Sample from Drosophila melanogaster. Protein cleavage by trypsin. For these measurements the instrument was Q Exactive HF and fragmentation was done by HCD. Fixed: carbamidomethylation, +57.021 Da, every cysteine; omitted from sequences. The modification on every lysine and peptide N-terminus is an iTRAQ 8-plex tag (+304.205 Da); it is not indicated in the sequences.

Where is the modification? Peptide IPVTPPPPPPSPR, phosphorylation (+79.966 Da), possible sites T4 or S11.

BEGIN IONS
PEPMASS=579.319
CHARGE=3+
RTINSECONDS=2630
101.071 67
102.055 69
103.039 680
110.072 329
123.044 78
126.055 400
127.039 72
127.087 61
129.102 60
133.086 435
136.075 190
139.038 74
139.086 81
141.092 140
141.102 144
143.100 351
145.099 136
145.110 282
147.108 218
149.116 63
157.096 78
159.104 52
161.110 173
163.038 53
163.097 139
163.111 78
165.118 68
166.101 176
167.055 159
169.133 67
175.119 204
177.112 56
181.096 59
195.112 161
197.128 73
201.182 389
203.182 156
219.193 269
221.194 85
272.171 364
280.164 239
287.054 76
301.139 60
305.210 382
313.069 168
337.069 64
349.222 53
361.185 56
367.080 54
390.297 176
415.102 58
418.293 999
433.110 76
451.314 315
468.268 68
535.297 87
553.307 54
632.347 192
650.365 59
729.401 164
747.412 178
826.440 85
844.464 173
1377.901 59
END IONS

Agreement with y6 at 650.365, y7 at 747.412 and y8 at 844.464 is found for T4 but not for S11. Assigned site T4: IPVT[+79.9663]PPPPPPSPR.

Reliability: 0.99
Identified fragments: 418.293 b1 | 305.210 whole tag | 272.171 y2 | 175.119 y1 | 632.347 y6-H2O | 747.412 y7 | 390.297 a1 | 844.464 y8 | 729.401 y7-H2O | 535.297 y5-H2O | 650.365 y6 | 553.307 y5